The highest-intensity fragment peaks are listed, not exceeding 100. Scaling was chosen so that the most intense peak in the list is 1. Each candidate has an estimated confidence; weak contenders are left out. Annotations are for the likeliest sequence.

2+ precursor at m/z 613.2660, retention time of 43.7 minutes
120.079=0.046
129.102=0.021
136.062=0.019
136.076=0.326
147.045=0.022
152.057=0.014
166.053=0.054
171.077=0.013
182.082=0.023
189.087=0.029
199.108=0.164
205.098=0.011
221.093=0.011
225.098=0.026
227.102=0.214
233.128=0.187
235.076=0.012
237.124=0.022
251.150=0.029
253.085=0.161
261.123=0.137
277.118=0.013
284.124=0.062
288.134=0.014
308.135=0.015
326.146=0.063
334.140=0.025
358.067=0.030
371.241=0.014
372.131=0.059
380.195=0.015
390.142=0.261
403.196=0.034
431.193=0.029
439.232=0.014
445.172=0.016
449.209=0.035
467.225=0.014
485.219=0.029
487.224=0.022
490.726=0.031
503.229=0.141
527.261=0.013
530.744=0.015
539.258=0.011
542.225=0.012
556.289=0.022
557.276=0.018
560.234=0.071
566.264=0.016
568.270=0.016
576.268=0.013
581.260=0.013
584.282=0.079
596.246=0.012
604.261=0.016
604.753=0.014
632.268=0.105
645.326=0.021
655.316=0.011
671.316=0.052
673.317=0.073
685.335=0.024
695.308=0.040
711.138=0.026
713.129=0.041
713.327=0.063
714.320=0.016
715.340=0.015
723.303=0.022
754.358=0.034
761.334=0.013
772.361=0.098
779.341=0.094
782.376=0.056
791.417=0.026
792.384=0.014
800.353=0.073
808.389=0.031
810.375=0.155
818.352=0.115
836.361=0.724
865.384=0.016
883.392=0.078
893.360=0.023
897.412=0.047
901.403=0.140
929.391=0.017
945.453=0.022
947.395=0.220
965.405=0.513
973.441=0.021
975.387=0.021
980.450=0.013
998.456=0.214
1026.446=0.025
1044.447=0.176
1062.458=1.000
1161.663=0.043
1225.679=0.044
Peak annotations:
mz,ion
120.079,imm. F
136.076,imm. Y
166.053,y1
189.087,y2-CH4SO
199.108,int(PE-CO)
205.098,int(GF)
225.098,int(HS)
227.102,int(PE)
233.128,a2
235.076,y2-H2O
251.150,int(IH)
253.085,y2
261.123,b2
277.118,int(FE)
284.124,int(PEG)
326.146,y3-CH4SO
334.140,int(EGF)
372.131,y3-H2O
380.195,int(EIH)
390.142,y3
431.193,int(PEGF)
439.232,y4-CH4SO
467.225,int(EIHS)
485.219,y4-H2O
487.224,b8++
503.229,y4
527.261,int(FEIH)
530.744,b9++
560.234,int(PEGFE)
568.270,y5-CH4SO
581.260,p-CH4SO++
604.261,p-H2O++
604.753,p-NH3++
632.268,y5
673.317,int(PEGFEI)
695.308,a6
715.340,y6-CH4SO
723.303,b6
761.334,y6-H2O
772.361,y7-CH4SO
779.341,y6
818.352,y7-H2O
836.361,y7
901.403,y8-CH4SO
945.453,a8
947.395,y8-H2O
965.405,y8
973.441,b8
998.456,y9-CH4SO
1044.447,y9-H2O
1062.458,y9
Shortlist: {"YPEGFEIHSM(+15.99)": "high"}
Formula: C55H76N12O18S | Calculated mass: 1224.5121 Da | Precursor error: +4.3 ppm | Explained intensity: 80% | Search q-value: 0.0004 | Protein: Long-chain-fatty-acid--CoA ligase 4 (ACSL4, O60488) | Position in protein: 238-247 | Order not fixed by the main ion series: none

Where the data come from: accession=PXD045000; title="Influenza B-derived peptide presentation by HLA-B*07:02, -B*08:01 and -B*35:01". Species of origin: Homo sapiens. Conditions of this sample: strain: C1R.B*35:01; material: B-lymphoblastoid cells; genotype: transfected with HLA-B*35:01; treatment: uninfected; extract: HLA class I peptides immunopurified with W6/32 antibody; fraction: pool 2. The peptides were analyzed without enzymatic digestion. The spectra were recorded on Q Exactive.